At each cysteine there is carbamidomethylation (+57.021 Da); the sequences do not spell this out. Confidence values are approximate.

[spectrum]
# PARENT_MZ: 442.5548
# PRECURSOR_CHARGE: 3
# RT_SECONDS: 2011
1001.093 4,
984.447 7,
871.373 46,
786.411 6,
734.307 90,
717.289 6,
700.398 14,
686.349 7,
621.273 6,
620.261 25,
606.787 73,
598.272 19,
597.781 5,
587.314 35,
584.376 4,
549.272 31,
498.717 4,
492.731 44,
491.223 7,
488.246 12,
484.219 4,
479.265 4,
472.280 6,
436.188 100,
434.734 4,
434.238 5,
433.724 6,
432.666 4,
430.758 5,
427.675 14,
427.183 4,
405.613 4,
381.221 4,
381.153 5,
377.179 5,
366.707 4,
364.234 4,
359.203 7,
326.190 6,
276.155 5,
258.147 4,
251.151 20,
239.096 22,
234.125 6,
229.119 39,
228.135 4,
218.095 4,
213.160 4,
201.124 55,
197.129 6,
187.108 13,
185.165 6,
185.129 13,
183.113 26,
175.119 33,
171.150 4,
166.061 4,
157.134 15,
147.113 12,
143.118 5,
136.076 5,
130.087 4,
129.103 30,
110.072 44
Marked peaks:
y1+ 175.119
y3+ 377.179
y4+ 491.223
y5+ 620.261
y6+ 734.307
y7+ 871.373
y7++ 436.188
y8+ 984.447
y8++ 492.731
y9++ 549.272
y10++ 606.787
b2+ 229.119
y6-NH3+ 717.289
y7-H2O++ 427.183
y7-NH3++ 427.675
y8-NH3++ 484.219
y10-H2O++ 597.781
y10-NH3++ 598.272
a2+ 201.124
LH internal 251.151
ILH internal 364.234
HNE internal 381.153
DILH internal 479.265
H immonium 110.072
Putative IDs: {"LDILHNENSDR": "secure, 99%"}
Modifications: none
Theoretical neutral mass: 1324.6371 Da
Mass error: +4.1 ppm
Bond coverage: 9 of 10

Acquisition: Source organism: Homo sapiens. Fragmentation mode: HCD.